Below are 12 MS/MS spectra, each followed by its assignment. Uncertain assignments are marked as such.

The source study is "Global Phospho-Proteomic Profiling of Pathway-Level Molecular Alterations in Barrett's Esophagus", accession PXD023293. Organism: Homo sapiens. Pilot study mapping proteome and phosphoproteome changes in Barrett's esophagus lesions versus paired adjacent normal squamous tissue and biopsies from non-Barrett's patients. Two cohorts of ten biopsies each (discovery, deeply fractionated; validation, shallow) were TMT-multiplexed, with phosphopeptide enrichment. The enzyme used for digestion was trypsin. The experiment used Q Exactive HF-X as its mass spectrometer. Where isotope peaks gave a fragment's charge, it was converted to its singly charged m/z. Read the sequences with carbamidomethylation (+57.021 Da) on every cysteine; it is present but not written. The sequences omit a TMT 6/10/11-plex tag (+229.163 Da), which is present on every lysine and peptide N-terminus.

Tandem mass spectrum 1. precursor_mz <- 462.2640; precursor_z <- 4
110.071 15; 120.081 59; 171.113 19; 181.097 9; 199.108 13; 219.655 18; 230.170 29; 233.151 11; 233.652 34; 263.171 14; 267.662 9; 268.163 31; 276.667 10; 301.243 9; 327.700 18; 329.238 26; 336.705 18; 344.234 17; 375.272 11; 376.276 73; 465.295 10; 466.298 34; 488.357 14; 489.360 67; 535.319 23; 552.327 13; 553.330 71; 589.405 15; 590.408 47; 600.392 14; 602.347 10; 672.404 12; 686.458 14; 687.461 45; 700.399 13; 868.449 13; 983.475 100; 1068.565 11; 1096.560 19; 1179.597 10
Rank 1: RTDEHDLM[+15.9949]LLK picked at isotope +1 - 99%
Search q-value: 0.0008
Precursor neutral mass: 1845.027 Da (M+1 peak)
Annotation: 110.071 is H immonium, 230.170 is intact tag, 376.276 is y1, 489.360 is y2, 602.347 is b3, 868.449 is b5, 983.475 is b6, 1068.565 is a7, 1096.560 is b7, 1179.597 is b8-CH4SO

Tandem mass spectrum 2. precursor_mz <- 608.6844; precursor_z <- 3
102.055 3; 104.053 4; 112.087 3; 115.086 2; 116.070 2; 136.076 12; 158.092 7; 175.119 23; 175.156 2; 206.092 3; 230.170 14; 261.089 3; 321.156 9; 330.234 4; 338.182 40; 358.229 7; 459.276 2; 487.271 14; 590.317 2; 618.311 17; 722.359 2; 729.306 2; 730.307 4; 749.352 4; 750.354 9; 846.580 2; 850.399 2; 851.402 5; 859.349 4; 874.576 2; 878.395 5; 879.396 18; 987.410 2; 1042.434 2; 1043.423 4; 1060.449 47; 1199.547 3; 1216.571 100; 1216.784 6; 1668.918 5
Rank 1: KSTVLQQQYN[+0.9840]R - 25% or KSTVLQQQN[+0.9840]YR - 5%
Precursor neutral mass: 1823.031 Da
Annotation (first sequence): 112.087 is R-NH3 immonium, 136.076 is Y immonium, 158.092 is y1-NH3, 175.119 is y1, 230.170 is intact tag, 846.580 is a4, 874.576 is b4

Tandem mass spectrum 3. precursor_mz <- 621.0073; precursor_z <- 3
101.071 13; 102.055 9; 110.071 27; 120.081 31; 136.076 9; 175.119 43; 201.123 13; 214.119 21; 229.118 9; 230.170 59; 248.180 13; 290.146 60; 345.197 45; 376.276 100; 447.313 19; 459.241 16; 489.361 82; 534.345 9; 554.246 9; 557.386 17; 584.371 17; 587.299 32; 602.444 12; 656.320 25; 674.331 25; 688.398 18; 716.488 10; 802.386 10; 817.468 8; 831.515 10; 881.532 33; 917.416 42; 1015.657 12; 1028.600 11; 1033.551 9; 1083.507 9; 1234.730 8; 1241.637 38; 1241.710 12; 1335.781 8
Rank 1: N[+0.9840]NQSQDLDNLIK - 98%
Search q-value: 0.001
Precursor neutral mass: 1860.000 Da
Annotation: 101.071 is Q immonium, 201.123 is internal-DL-CO, 229.118 is internal-DL, 230.170 is intact tag, 345.197 is b1, 376.276 is y1, 459.241 is b2, 489.361 is y2, 587.299 is b3, 602.444 is y3, 656.320 is b4-H2O, 674.331 is b4, 716.488 is y4, 802.386 is b5, 831.515 is y5, 917.416 is b6

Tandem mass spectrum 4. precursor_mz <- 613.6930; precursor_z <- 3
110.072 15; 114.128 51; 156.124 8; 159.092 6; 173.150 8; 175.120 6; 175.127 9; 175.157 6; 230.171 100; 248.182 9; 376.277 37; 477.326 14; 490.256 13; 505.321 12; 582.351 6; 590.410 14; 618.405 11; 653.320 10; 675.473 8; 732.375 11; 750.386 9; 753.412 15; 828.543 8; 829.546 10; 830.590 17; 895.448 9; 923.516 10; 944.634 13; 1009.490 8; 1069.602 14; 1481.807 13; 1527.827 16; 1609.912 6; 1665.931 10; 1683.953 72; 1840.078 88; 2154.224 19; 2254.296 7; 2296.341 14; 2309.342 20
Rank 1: MEYLENPKK - 85%
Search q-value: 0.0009
Precursor neutral mass: 1838.057 Da
Annotation: 230.171 is intact tag, 376.277 is y1, 490.256 is b2, 653.320 is b3, 830.590 is y3, 895.448 is b5, 944.634 is y4, 1009.490 is b6

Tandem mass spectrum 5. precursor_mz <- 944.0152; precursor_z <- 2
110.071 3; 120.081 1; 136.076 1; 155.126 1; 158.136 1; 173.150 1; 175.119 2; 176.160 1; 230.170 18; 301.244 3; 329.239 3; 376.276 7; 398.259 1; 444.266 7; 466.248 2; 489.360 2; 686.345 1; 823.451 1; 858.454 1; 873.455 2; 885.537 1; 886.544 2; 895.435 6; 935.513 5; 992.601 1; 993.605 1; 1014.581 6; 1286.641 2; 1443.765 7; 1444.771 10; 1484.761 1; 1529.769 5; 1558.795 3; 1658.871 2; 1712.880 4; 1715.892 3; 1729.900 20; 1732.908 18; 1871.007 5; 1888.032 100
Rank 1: VDSLNDEINFLK and a sodium ion in place of a proton (+21.982 Da), position not fixed by the fragments - 40%
Precursor neutral mass: 1886.016 Da
Annotation: 120.081 is F immonium, 230.170 is intact tag, 301.244 is a1, 329.239 is b1, 376.276 is y1, 444.266 is b2, 489.360 is y2, 895.435 is b6, 992.601 is y6, 993.605 is y6 13C, 1443.765 is y10, 1444.771 is y10 13C, 1558.795 is y11

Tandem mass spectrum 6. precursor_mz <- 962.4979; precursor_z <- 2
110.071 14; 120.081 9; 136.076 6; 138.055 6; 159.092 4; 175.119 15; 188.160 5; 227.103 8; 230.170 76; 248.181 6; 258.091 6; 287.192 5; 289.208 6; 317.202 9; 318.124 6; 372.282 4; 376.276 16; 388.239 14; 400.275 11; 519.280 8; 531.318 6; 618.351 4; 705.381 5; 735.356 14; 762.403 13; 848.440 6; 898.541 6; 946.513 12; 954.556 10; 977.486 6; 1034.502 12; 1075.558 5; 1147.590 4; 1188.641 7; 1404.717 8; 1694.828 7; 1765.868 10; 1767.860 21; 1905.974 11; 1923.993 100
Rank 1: SAMSEIEGIQSLICR picked at isotope +1 - 99%
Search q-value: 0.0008
Precursor neutral mass: 1922.981 Da (M+1 peak)
Annotation: 175.119 is y1, 230.170 is intact tag, 289.208 is a1, 317.202 is b1, 318.124 is y2-NH3, 388.239 is b2, 519.280 is b3, 735.356 is b5, 848.440 is b6, 946.513 is y8, 977.486 is b7, 1034.502 is b8, 1075.558 is y9, 1147.590 is b9, 1188.641 is y10, 1404.717 is y12

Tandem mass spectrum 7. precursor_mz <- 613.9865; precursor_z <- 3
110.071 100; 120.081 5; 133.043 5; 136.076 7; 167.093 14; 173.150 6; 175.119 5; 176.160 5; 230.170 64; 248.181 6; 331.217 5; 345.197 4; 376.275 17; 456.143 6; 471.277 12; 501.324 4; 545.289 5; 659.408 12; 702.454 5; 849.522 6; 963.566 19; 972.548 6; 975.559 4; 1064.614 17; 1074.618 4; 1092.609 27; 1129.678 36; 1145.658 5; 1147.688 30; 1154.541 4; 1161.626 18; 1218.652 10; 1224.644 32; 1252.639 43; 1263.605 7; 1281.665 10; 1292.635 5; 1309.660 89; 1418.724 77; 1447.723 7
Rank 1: DKFNECGHVLY - 98%
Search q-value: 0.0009
Precursor neutral mass: 1838.938 Da
Annotation: 110.071 is H immonium, 120.081 is F immonium, 133.043 is C(cam) immonium, 136.076 is Y immonium, 230.170 is intact tag, 345.197 is b1, 702.454 is b2, 849.522 is b3, 963.566 is b4, 1064.614 is a5, 1092.609 is b5, 1224.644 is a6, 1252.639 is b6, 1281.665 is a7, 1292.635 is b7-NH3, 1309.660 is b7

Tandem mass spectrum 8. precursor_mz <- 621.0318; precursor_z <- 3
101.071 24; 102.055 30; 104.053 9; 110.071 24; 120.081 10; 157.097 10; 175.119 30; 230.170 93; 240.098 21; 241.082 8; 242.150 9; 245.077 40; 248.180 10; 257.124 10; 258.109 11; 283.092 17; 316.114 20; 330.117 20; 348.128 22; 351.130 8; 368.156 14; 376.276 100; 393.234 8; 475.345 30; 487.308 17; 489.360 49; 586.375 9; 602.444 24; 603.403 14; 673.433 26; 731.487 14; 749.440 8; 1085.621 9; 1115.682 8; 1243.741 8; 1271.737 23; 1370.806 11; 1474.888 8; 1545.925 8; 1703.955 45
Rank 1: LEKAENQVLAMR picked at isotope +1 - 50%
Precursor neutral mass: 1860.074 Da (M+1 peak)
Annotation: 101.071 is Q immonium, 102.055 is E immonium, 104.053 is M immonium, 175.119 is y1, 230.170 is intact tag, 1243.741 is a7, 1271.737 is b7, 1370.806 is b8

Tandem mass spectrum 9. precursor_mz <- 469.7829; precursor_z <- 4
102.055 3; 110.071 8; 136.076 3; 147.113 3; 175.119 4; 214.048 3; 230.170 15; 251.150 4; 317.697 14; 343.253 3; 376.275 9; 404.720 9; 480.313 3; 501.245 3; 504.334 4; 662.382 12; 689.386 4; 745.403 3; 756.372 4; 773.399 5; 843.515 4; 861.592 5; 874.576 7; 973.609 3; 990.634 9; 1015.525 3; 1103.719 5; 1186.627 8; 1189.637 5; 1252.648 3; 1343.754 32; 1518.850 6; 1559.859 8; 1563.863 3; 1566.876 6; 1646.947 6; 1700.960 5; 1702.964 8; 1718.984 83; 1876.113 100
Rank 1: EREEIEKQK - 90%
Precursor neutral mass: 1875.102 Da
Annotation: 102.055 is E immonium, 230.170 is intact tag, 376.275 is y1, 504.334 is y2, 745.403 is a4, 756.372 is b4-NH3, 773.399 is b4, 861.592 is y3, 973.609 is y4-NH3, 990.634 is y4, 1015.525 is b6, 1103.719 is y5, 1876.113 is precursor

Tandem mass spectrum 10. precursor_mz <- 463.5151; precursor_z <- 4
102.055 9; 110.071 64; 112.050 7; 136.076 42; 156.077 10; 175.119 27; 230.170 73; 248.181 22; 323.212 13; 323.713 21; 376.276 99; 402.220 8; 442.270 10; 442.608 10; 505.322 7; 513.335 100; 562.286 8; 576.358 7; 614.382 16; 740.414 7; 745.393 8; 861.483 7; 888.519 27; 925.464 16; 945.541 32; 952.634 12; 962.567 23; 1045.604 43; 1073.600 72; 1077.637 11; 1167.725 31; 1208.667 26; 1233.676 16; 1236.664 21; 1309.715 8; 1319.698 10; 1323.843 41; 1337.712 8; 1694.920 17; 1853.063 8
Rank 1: DGEKGQYTHK picked at isotope +1 - 99%
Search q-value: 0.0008
Precursor neutral mass: 1850.031 Da (M+1 peak)
Annotation: 102.055 is E immonium, 110.071 is H immonium, 136.076 is Y immonium, 230.170 is intact tag, 376.276 is y1, 402.220 is b2, 513.335 is y2, 614.382 is y3, 888.519 is b4, 945.541 is b5, 1045.604 is a6, 1073.600 is b6, 1208.667 is a7, 1236.664 is b7, 1309.715 is a8, 1319.698 is b8-H2O, 1337.712 is b8

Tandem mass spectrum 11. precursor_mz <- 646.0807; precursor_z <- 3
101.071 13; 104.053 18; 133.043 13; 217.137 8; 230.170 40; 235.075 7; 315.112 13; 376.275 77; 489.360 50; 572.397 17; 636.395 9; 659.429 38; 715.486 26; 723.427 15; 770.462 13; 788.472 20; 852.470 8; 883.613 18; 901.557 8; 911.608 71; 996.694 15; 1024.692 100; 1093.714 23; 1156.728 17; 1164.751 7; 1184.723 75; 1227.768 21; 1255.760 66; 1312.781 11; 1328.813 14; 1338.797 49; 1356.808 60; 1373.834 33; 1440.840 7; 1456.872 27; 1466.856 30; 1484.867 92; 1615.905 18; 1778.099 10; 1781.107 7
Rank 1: LGDKILQVSFK picked at isotope +1 - 40% or QAKFIMNRLK - 5%
Precursor neutral mass: 1935.220 Da (M+1 peak)
Annotation (first sequence): 101.071 is Q immonium, 230.170 is intact tag, 376.275 is y1, 788.472 is y10-NH3++

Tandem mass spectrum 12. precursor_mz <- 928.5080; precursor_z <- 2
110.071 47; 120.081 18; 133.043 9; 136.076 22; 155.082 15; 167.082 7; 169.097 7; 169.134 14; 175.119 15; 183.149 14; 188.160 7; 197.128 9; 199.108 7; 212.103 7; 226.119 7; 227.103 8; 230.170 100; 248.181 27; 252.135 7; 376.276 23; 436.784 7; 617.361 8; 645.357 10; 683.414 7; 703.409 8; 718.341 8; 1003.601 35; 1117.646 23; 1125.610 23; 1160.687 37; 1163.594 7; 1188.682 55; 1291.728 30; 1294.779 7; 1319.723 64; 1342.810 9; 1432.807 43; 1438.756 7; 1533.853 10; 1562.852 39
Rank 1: GMLKDNAMLEYL - 98%
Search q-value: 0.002
Precursor neutral mass: 1855.001 Da
Annotation: 136.076 is Y immonium, 230.170 is intact tag, 1003.601 is b5, 1117.646 is b6, 1160.687 is a7, 1188.682 is b7, 1291.728 is a8, 1319.723 is b8, 1432.807 is b9